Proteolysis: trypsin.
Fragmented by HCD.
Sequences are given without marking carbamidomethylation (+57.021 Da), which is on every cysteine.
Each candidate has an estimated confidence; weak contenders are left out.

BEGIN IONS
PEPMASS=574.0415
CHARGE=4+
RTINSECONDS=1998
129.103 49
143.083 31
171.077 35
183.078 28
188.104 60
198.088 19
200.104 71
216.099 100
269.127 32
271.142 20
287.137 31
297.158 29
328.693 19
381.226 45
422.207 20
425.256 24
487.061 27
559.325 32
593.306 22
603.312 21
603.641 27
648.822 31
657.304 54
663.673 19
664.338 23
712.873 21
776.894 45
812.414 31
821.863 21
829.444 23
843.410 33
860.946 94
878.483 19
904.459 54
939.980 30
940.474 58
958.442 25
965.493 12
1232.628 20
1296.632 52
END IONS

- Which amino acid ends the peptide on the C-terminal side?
  K, that is, lysine.

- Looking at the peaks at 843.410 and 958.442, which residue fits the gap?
  Subtraction gives 115.032, which matches the residue mass of aspartate (D) (115.027).

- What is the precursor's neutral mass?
  From (m/z − 1.00728) × 4 we get 2292.137 Da.

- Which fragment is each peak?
  y1-H2O+	129.103
a2+	188.104
b2-H2O+	198.088
int. AQ	200.104
b2+	216.099
b3-H2O+	269.127
int. AQA	271.142
b3+	287.137
int. PAGA	297.158
y3+	381.226
y7++	422.207
int. PAGAK	425.256
y5-CH4SO+	593.306
y18+++	603.312
y18+++ 13C	603.641
y12++	648.822
y5+	657.304
y13++	712.873
y15++	776.894
y16++	812.414
y7+	843.410
y17++	860.946
y18++	904.459
y19++	939.980
y19++ 13C	940.474
y8+	958.442
y12-CH4SO+	1232.628
y12+	1296.632

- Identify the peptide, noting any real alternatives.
  NTAQASPAGAKPGIADSVM(+15.99)EPHK
Probability correct: 99%

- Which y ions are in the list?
  y3, y5, y7, y8, y12, y13, y15, y16, y17, y18 and y19.

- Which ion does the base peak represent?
  The identity of the m/z 216.099 peak is b2+: the first 2 residues (NT), charge 1+.